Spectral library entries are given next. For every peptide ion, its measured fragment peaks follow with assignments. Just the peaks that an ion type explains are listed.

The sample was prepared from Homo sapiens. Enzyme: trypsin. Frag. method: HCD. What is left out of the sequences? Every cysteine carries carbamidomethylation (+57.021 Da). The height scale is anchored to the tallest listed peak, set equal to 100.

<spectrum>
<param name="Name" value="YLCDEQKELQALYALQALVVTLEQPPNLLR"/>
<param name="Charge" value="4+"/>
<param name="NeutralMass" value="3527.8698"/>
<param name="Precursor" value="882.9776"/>
<mz>101.071 102.055 136.076 157.133 175.119 185.129 187.144 200.103 201.122 215.139 228.134 240.097 242.149 243.134 249.159 258.108 277.155 288.203 313.187 348.190 355.221 371.190 437.182 612.383 654.303 689.818 692.407 709.435 746.359 820.473 827.898 837.495 863.409 919.962 949.519 966.535 983.983 984.489 1019.501 1079.624 1179.544 1180.679 1279.738 1307.606</mz>
<abundance>8 3 17 3 8 4 6 4 4 8 4 5 6 5 11 5 6 3 10 4 17 3 3 10 5 17 4 100 8 7 6 24 12 4 4 29 4 5 17 10 4 15 9 3</abundance>
<ion>"imm. Q" "imm. E" "imm. Y" "int. AL-CO" "y1" "int. AL" "int. TL-CO" "int. QA" "int. VT" "int. TL" "int. NL" "int. EQ-H2O" "int. LQ" "int. EL" "a2" "int. EQ" "b2" "y2" "int. LQA" "int. ALY" "y6++" "int. ELQ" "b3" "y5" "b10++" "b11++" "y6-NH3" "y6" "b12++" "y7-NH3" "b13++" "y7" "b14++" "b15++" "y8-NH3" "y8" "b16++" "b16++ isotope" "b17++" "y9" "b9" "y10" "y11" "b10"</ion>
</spectrum>
Posterior probability: 99%

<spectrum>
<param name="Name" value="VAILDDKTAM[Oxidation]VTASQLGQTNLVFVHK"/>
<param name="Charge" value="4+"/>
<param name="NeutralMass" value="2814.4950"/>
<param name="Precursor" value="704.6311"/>
<mz>101.071 104.053 110.071 120.081 129.102 130.086 143.118 147.112 157.133 171.112 173.092 173.128 185.128 186.087 199.180 201.123 216.097 227.175 266.161 284.170 284.197 287.135 383.239 530.309 571.821 628.367 629.378 742.466 856.505 957.552 1085.620 1125.604 1142.631 1255.717</mz>
<abundance>31 25 24 37 51 16 80 27 20 100 11 10 13 8 28 21 25 13 14 36 34 9 17 37 9 8 27 8 20 30 9 10 47 16</abundance>
<ion>"imm. Q" "imm. M" "imm. H" "imm. F" "y1-H2O" "y1-NH3" "a2" "y1" "int. AI-CO" "b2" "int. TA" "int. VT-CO" "int. AI" "int. GQ" "int. IL-CO" "int. VT" "int. SQ" "int. IL" "y2-H2O" "y2" "b3" "int. ASQ" "y3" "y4" "y10++" "y11++" "y5" "y6" "y7" "y8" "y9" "y10-NH3" "y10" "y11"</ion>
</spectrum>
Posterior probability: 99%

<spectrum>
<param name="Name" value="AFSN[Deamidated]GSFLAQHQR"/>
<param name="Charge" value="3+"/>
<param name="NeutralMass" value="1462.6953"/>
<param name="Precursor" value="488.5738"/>
<mz>101.072 110.072 120.081 145.061 175.119 191.118 203.066 207.113 219.113 235.108 242.077 260.088 303.177 306.144 320.171 347.121 376.712 440.237 450.246 493.763 513.268 522.273 551.269 568.296 570.782 579.787 614.298 622.307 623.303 639.333 696.837 735.391 752.418 899.486 986.519 1043.542</mz>
<abundance>2 4 100 2 8 78 2 5 19 4 3 3 8 3 2 2 4 14 7 7 2 20 2 19 3 23 10 2 51 42 2 2 23 11 4 4</abundance>
<ion>"imm. Q" "imm. H" "imm. F" "int. GS" "y1" "a2" "int. SN[Deamidated]" "int. FS-CO" "b2" "int. FS" "int. SN[Deamidated]G-H2O" "int. SN[Deamidated]G" "y2" "b3" "y5++" "int. SN[Deamidated]GS" "y6++" "y3" "y7++" "y8++" "y9-H2O++" "y9++" "y4-NH3" "y4" "y10-H2O++" "y10++" "y11-H2O++" "y5-NH3" "y11++" "y5" "y12++" "y6-NH3" "y6" "y7" "y8" "y9"</ion>
</spectrum>
Posterior probability: 99%

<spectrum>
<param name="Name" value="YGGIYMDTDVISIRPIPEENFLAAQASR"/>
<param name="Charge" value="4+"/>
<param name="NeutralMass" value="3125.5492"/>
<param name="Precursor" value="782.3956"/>
<mz>120.081 136.076 175.119 221.093 227.102 262.152 271.141 278.114 316.161 333.188 356.146 363.204 367.244 391.199 461.247 470.189 526.268 532.285 554.263 586.299 603.322 617.258 685.309 716.406 792.889 800.327 863.476 897.962 898.461 950.010 950.510 977.520 1006.558 1016.401 1075.532 1115.473 1132.552 1206.088 1206.585 1228.552</mz>
<abundance>34 8 5 5 4 5 2 16 2 9 6 22 3 9 15 13 7 46 4 3 100 3 6 44 3 3 7 6 8 6 9 3 5 5 4 6 8 2 4 3</abundance>
<ion>"imm. F" "imm. Y" "y1" "b2" "int. PE" "y2" "int. AAQ" "b3" "y3-NH3" "y3" "int. PEE" "a4" "int. IRP" "b4" "y4" "int. PEEN" "a5" "y5" "b5" "y6-NH3" "y6" "int. PEENF" "b6" "y7" "b14++" "b7" "y8" "b16++" "b16++ isotope" "y17++" "y17++ isotope" "y9" "y18++" "b9" "b19++" "b10" "b20++" "b21++" "b21++ isotope" "b11"</ion>
</spectrum>
Posterior probability: 99%

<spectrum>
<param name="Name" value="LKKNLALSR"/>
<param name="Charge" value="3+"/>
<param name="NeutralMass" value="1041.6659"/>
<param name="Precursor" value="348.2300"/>
<mz>158.092 175.120 201.124 245.125 262.153 299.207 334.725 357.229 375.236 401.252 446.273 456.784 465.301 465.801 484.324 559.356 673.401 801.506</mz>
<abundance>4 24 5 14 28 3 3 3 100 6 43 5 21 22 7 10 24 8</abundance>
<ion>"y1-NH3" "y1" "int. LS" "y2-NH3" "y2" "b5++" "b6++" "y3-H2O" "y3" "y7++" "y4" "y8-NH3++" "y8++" "y8++ isotope" "b4" "y5" "y6" "y7"</ion>
</spectrum>
Posterior probability: 99%